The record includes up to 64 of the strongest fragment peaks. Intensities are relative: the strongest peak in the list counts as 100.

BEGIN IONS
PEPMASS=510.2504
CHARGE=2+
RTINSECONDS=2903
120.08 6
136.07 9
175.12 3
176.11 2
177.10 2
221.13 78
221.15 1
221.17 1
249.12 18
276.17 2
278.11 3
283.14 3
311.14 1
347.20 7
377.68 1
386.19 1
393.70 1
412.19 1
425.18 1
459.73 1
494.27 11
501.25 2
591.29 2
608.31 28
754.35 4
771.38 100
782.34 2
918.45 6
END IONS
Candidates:
1. TFYNFATR, confident, 99%
Modified residues: none; Formula: C48H66N12O13; Precursor error: -1.0 ppm; Matched intensity: 97%; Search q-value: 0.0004; Precursor neutral mass: 1018.486 Da; Stretches of unproven order: none
Peaks accounted for:
- imm(F), 120.08
- imm(Y), 136.07
- y1, 175.12
- a2, 221.13
- b2, 249.12
- y2, 276.17
- internal-YN, 278.11
- internal-FY-28, 283.14
- internal-FY, 311.14
- y3, 347.20
- y6-17^2+, 377.68
- y6^2+, 386.19
- b3, 412.19
- internal-FYN, 425.18
- y7^2+, 459.73
- y4, 494.27
- precursor-18^2+, 501.25
- y5-17, 591.29
- y5, 608.31
- y6-17, 754.35
- y6, 771.38
- y7, 918.45

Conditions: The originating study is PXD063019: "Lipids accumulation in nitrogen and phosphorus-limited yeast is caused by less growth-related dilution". The study covers Yarrowia lipolytica and Rhodotorula toruloides. The sample: strain: IFO0880; material: cells; method: label-free data-dependent acquisition, Orbitrap Fusion Lumos. The digesting enzyme was trypsin. Fragmentation = HCD.